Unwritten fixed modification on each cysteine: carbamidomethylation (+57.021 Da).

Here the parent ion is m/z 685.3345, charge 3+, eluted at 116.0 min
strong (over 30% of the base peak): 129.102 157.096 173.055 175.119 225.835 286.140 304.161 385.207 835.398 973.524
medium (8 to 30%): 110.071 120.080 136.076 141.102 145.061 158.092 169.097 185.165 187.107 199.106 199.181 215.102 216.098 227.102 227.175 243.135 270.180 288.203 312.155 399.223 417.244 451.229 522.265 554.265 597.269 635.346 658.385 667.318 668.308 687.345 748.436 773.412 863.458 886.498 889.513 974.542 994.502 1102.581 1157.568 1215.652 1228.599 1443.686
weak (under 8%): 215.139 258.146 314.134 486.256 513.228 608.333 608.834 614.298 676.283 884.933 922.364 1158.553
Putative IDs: {"[+43.0058]-ELVPESQAYMDLLAFER": "90%"}
Molecular formula: C91H140N22O30S
Explained intensity: 56%
Bonds covered: 14 of 16
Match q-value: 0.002
Measured neutral mass: 2052.982 Da
Residues whose order the peaks leave open: P4-E5, S6-Q7
Peak assignments: 120.080 [imm. F]; 136.076 [imm. Y]; 145.061 [a1+]; 158.092 [y1-NH3+]; 173.055 [b1+]; 175.119 [y1+]; 199.106 [internal-PE-CO]; 199.181 [internal-LL-CO]; 216.098 [internal-SQ]; 227.102 [internal-PE]; 227.175 [internal-LL]; 258.146 [a2+]; 286.140 [b2+]; 304.161 [y2+]; 314.134 [internal-PES]; 385.207 [b3+]; 451.229 [y3+]; 513.228 [internal-PESQA]; 522.265 [y4+]; 635.346 [y5+]; 748.436 [y6+]; 835.398 [y14++]; 863.458 [y7+]; 884.933 [y15++]; 994.502 [y8+]; 1157.568 [y9+]; 1228.599 [y10+]; 1443.686 [y12+]

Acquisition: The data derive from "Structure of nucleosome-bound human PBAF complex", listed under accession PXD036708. Origin (species): Homo sapiens. The sample: strain: Expi293F; material: purified recombinant PBAF complex bound to acetylated nucleosome; treatment: DSS cross-linking with ADP-BeF3. Proteins were subjected to digestion with trypsin. These are HCD spectra acquired on Q Exactive.